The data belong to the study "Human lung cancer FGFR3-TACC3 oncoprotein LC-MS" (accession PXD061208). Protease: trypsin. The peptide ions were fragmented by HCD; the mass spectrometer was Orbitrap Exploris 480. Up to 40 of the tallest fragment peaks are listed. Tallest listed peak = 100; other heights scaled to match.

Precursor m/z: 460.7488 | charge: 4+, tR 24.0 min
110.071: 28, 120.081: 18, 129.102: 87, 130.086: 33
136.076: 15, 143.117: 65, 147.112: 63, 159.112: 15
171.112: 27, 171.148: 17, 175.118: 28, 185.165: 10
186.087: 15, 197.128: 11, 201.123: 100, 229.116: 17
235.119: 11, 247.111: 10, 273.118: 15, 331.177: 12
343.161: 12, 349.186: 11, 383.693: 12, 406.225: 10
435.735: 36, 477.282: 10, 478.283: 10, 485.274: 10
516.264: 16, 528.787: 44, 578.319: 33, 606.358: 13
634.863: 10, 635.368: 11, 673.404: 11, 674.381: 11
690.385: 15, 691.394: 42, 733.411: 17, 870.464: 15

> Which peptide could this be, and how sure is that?
  AVESGQLVSVHEKESIK (99%)

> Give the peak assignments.
110.071 Imm-H | 129.102 y1-H2O | 130.086 y1-NH3 | 143.117 a2 | 147.112 y1 | 171.112 b2 | 186.087 internal GQ | 201.123 internal SI | 229.116 internal VE | 273.118 internal SGQ | 435.735 y7^2 | 485.274 y8^2 | 528.787 y9^2 | 578.319 y10^2 | 634.863 y11^2 | 635.368 y11^2 M+1 | 733.411 y6 | 870.464 y7

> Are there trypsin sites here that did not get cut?
1 (after K13).

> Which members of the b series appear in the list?
b2.